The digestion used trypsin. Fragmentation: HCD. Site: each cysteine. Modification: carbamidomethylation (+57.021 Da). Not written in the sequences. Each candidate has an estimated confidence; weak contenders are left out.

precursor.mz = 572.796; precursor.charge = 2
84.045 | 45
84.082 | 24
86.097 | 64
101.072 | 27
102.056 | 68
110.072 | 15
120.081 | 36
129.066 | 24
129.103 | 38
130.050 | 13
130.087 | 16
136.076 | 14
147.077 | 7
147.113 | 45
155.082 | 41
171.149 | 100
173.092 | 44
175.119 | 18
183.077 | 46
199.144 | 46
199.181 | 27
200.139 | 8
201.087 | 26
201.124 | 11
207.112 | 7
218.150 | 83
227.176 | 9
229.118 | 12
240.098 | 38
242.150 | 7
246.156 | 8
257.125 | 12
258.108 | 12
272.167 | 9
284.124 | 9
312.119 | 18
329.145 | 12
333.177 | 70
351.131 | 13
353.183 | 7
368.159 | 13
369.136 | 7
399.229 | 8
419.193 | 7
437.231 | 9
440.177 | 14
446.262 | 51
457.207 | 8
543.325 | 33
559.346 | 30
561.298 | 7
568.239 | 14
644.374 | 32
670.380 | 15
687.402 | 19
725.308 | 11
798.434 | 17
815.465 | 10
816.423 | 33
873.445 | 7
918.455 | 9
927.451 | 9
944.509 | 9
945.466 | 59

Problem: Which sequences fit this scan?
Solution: EAEQQIIDAK 99%

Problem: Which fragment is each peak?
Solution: immonium E-H2O 84.045 | immonium K-NH3 84.082 | immonium L/I 86.097 | immonium Q 101.072 | a1+ 102.056 | y1-H2O+ 129.103 | y1-NH3+ 130.087 | y1+ 147.113 | a2+ 173.092 | b2-H2O+ 183.077 | int(II-CO) 199.181 | y2-H2O+ 200.139 | b2+ 201.087 | y2-NH3+ 201.124 | y2+ 218.150 | int(II) 227.176 | int(ID) 229.118 | int(EQ-H2O) 240.098 | int(QI) 242.150 | int(QQ) 257.125 | int(EQ) 258.108 | b3-H2O+ 312.119 | int(AEQ) 329.145 | y3+ 333.177 | y7-H2O++ 399.229 | b4-H2O+ 440.177 | y4+ 446.262 | int(AEQQ) 457.207 | y5+ 559.346 | b5-H2O+ 568.239 | y6-NH3+ 670.380 | y6+ 687.402 | y7-NH3+ 798.434 | y7+ 815.465 | b8+ 927.451 | y8+ 944.509

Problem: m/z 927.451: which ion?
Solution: Ion: b8+. m/z: 927.451. Corresponds to the first 8 residues (EAEQQIID), charge 1+.

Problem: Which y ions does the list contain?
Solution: y1, y2, y3, y4, y5, y6, y7 and y8.